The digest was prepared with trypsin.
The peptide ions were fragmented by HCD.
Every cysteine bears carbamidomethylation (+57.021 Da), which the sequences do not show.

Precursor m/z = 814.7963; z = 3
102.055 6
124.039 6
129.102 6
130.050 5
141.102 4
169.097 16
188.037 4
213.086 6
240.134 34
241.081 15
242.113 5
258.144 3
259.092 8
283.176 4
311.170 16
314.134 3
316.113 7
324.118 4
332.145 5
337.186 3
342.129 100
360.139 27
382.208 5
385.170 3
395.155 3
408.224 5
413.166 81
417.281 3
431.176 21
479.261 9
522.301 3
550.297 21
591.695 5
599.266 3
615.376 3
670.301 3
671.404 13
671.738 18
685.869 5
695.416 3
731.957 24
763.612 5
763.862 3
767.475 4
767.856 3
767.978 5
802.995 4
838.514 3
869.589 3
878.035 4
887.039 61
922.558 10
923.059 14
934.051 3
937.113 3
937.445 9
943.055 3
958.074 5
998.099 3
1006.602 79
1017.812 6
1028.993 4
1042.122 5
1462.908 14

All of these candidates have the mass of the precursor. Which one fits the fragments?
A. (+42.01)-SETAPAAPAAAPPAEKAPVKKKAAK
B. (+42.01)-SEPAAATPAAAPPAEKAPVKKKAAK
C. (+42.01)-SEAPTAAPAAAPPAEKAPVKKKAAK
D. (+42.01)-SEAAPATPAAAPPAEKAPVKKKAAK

A, namely (+42.01)-SETAPAAPAAAPPAEKAPVKKKAAK.

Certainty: near certain, 99%
What each peak is: [(417.281, "y4"), (869.589, "y8"), (1462.908, "y14"), (731.957, "y14^2"), (767.475, "y15^2 +A"), (802.995, "y16^2 +A"), (838.514, "y17^2 +A"), (887.039, "y18^2 +P"), (922.558, "y19^2 +A"), (958.074, "y20^2 +A"), (1006.602, "y21^2 +P"), (1042.122, "y22^2 +A"), (130.050, "b1 +(+42.01)-S"), (259.092, "b2 +E"), (360.139, "b3 +T"), (431.176, "b4 +A"), (599.266, "b6 +PA"), (670.301, "b7 +A"), (129.102, "y1-18"), (878.035, "y18-18^2"), (241.081, "b2-18"), (342.129, "b3-18"), (413.166, "b4-18"), (102.055, "a1"), (332.145, "a3"), (141.102, "int AP-28"), (169.097, "int AP"), (240.134, "int APA"), (258.144, "int EK"), (311.170, "int APAA"), (337.186, "int PAAP"), (408.224, "int PAAPA"), (479.261, "int PAAPAA"), (767.978, "y15^2 13C"), (923.059, "y19^2 13C")]